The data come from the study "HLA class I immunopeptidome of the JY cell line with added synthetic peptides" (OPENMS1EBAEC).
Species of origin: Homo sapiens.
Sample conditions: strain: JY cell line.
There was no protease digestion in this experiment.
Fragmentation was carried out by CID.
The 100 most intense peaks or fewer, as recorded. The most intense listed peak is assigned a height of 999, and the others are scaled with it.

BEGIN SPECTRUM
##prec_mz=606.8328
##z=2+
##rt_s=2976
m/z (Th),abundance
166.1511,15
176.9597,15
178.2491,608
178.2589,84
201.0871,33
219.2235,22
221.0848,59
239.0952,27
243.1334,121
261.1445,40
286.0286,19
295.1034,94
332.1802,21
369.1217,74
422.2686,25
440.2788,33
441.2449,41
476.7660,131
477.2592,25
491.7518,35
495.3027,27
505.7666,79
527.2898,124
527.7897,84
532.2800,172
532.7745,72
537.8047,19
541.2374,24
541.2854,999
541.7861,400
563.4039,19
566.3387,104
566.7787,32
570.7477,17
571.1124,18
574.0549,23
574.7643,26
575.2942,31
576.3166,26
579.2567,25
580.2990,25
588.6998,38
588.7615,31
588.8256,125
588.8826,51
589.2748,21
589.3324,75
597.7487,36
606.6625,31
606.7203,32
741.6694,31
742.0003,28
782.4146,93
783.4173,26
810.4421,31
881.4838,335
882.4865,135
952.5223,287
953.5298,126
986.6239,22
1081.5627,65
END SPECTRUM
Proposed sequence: none found
Several fragments fit a peptide of similar m/z: APRLQSEVAEL, 2+, precursor 606.83. Ions: 261.1445 y2, 332.1802 y3, 566.3387 b5, 782.4146 b7, 881.4838 b8, 952.5223 b9, 1081.5627 b10